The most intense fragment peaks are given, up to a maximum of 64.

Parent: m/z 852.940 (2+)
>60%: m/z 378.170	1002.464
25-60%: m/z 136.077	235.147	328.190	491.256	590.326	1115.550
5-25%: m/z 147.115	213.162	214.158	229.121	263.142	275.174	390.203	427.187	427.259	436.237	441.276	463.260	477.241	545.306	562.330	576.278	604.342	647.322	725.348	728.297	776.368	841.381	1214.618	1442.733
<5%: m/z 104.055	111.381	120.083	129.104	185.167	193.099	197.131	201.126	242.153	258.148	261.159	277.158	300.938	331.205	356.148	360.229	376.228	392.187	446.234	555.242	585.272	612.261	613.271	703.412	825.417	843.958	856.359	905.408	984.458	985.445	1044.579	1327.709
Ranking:
- YVDLVIPEEAWDQK	0.99
Modified residues: none | Calculated monoisotopic mass: 1703.8407 Da | Intensity explained: 82% | Precursor neutral mass: 1703.865 Da | Residues whose order the peaks leave open: Y1-V2, A10-W11
Peak assignments: y8 = 1002.464, b3 = 378.170, b4 = 491.256, y9 = 1115.550, a2 = 235.147, imm Y = 136.077, int. VDL = 328.190, b5 = 590.326, b2 = 263.142, a4 = 463.260, int. PEEAWD = 728.297, y10 = 1214.618, int. DL = 229.121, a5 = 562.330, y5 = 647.322, int. VDLV = 427.259, y3 = 390.203, y12 = 1442.733, int. DLVI = 441.276, y6 = 776.368, int. PEEA = 427.187, y2 = 275.174, int. LV = 213.162, y1 = 147.115, y1-H2O = 129.104, int. PEE = 356.148, int. PEEAW = 613.271, int. DL-CO = 201.126, b6 = 703.412, y8-NH3 = 985.445, y11 = 1327.709, y2-NH3 = 258.148, y7 = 905.408, y8-H2O = 984.458, int. LV-CO = 185.167

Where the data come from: Sample conditions: material: bacterial cells; medium: meat simulation medium; time: exponential growth phase. The digestion used trypsin. For these measurements the instrument was Q Exactive HF-X and fragmentation was done by HCD.